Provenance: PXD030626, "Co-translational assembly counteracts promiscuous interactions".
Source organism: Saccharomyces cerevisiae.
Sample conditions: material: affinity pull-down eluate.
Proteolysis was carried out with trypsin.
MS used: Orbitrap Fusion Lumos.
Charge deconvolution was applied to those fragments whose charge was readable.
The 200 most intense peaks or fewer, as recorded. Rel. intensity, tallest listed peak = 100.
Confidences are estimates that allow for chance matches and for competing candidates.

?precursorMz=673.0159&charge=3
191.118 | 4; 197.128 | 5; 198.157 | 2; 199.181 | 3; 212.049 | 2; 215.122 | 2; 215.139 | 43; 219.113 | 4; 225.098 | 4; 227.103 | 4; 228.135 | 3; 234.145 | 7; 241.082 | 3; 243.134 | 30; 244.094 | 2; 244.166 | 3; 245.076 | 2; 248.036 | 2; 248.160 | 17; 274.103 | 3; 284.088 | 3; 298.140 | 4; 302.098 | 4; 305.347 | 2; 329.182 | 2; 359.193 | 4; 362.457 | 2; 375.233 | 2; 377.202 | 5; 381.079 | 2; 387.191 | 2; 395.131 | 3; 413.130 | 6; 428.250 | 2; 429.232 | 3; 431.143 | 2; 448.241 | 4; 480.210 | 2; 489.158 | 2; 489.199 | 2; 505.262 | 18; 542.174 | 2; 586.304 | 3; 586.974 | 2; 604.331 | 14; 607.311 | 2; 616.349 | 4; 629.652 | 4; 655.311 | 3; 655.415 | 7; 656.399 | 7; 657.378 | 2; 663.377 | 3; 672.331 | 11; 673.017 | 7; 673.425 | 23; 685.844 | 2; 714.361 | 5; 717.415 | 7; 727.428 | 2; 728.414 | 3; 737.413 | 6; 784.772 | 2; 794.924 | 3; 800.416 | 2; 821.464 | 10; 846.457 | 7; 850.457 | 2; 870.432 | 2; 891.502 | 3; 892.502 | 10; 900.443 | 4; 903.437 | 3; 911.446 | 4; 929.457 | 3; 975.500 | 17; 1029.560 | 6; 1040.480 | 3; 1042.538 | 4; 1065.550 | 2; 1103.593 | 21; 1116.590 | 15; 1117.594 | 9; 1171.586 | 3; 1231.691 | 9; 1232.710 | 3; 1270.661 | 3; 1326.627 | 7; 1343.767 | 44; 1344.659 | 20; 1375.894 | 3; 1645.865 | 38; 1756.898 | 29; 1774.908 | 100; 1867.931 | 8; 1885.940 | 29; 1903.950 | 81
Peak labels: 248.160: y2 +TK | 377.202: y3 +E | 448.241: y4 +A | 505.262: y5 +G | 604.331: y6 +V | 717.415: y7 +I | 846.457: y8 +E | 975.500: y9 +E | 1103.593: y10 +K | 1231.691: y11 +K | 616.349: y11^2+ | 737.413: y13^2+ +EL | 794.924: y14^2+ +D | 1645.865: y15 +G | 1774.908: y16 +E | 1903.950: y17 +E | 243.134: b2 +IE | 1042.538: b9 | 1171.586: b10 +E | 359.193: y3-H2O | 728.414: y13-H2O^2+ | 1756.898: y16-H2O | 1885.940: y17-H2O | 215.139: a2 | 673.017: p^3+ | 228.135: int. VGA | 245.076: int. DE | 284.088: int. EGD-H2O | 302.098: int. EGD | 387.191: int. KEE | 431.143: int. EEGD
Rank 1: IEEGDELKKEEIVGAETK
How sure: 0.99
Alternatives: none close
Formula: C86H145N21O34 | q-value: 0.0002 | Protein: Eisosome protein 1 (EIS1, Q05050) | Residues: 725-742 | Measured neutral mass: 2016.026 Da | Order not shown by the fragments: E6-L7, T17-K18